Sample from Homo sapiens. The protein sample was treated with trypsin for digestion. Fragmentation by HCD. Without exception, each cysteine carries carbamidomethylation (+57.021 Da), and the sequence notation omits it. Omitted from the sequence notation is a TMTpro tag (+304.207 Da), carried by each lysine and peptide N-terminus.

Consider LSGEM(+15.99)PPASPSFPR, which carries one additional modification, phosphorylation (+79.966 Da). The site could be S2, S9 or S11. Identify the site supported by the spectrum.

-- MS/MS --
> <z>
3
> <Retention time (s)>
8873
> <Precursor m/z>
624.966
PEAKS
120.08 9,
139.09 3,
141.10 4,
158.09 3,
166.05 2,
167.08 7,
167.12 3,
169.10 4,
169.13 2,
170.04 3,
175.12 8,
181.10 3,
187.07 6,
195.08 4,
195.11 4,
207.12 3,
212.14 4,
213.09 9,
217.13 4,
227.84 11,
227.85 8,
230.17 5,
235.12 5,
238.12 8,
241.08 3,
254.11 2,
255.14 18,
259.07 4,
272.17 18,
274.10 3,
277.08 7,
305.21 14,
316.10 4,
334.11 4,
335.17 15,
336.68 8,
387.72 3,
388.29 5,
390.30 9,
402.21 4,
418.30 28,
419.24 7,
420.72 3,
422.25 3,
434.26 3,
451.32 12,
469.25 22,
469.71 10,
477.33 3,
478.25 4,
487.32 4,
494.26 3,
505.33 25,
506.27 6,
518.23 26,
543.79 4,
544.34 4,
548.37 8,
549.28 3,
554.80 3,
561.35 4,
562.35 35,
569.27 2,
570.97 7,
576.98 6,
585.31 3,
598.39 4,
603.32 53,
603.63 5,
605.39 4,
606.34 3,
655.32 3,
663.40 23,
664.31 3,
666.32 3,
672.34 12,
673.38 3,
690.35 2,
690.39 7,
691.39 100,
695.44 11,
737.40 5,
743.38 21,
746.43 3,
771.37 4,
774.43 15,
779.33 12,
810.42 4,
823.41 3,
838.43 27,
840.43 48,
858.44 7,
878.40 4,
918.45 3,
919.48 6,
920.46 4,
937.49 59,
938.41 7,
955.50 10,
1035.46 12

The site turns out to be S9: LSGEM(+15.99)PPAS(+79.97)PSFPR. The fragment evidence, y4+ at 506.27 and y5+ at 603.32, agrees with S9 but not with S11. Localization to S9 is in line with b3+ at 562.35, b4+ at 691.39 and b5+ at 838.43; localization to S2 is not.

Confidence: very high
Identified fragments:
120.08 immonium F
141.10 internal PA-CO
158.09 y1-NH3+
167.12 internal PP-CO
169.10 internal PA
175.12 y1+
187.07 internal GE
195.11 internal PP
255.14 y2-NH3+
259.07 internal EM(+15.99)-H2O
272.17 y2+
274.10 internal SGE
277.08 internal EM(+15.99)
305.21 whole tag
316.10 internal GEM(+15.99)-H2O
334.11 internal GEM(+15.99)
336.68 y6-H3PO4++
390.30 a1+
402.21 y3-NH3+
418.30 b1+
419.24 y3+
420.72 y8-H3PO4++
469.25 y9-H3PO4++
469.71 y8++
477.33 a2+
487.32 b2-H2O+
505.33 b2+
506.27 y4+
518.23 y9++
544.34 b3-H2O+
562.35 b3+
585.31 y5-H2O+
603.32 y5+
603.63 p-CH4SO+++
663.40 a4+
672.34 y6-H3PO4+
673.38 b4-H2O+
691.39 b4+
743.38 y7-H3PO4+
774.43 b5-CH4SO+
838.43 b5+
840.43 y8-H3PO4+
937.49 y9-H3PO4+
938.41 y8+
1035.46 y9+